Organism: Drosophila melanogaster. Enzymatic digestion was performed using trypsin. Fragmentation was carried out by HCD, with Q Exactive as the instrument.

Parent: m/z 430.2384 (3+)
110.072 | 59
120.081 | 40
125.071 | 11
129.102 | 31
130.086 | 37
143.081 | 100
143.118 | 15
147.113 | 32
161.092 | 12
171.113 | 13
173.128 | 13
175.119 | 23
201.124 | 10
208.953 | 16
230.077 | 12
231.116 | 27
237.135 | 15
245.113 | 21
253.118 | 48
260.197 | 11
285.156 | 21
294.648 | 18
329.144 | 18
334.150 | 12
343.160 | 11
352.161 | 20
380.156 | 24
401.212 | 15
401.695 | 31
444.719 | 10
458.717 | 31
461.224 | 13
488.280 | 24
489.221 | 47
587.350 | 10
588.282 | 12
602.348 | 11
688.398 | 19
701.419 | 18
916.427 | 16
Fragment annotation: imm H = 110.072; b4 = 489.221; y1-NH3 = 130.086; y1 = 147.113; b7++ = 401.695; b8++ = 458.717; y1-H2O = 129.102; b4++ = 245.113; b3 = 352.161; int(VDN) = 329.144; b5++ = 294.648; y6 = 701.419; b8 = 916.427; b2 = 237.135; a4 = 461.224; b3-H2O = 334.150; int(DN) = 230.077; y2 = 260.197; int(DNL) = 343.160; y5 = 602.348
Putative IDs:
1) HVDHVVDNLIK - confident, 99%
Formula: C57H93N17O17
Calculated mass: 1287.6935 Da
Precursor mass error: -0.1 ppm
Bond coverage: 9 of 10
Protein's organism: Drosophila melanogaster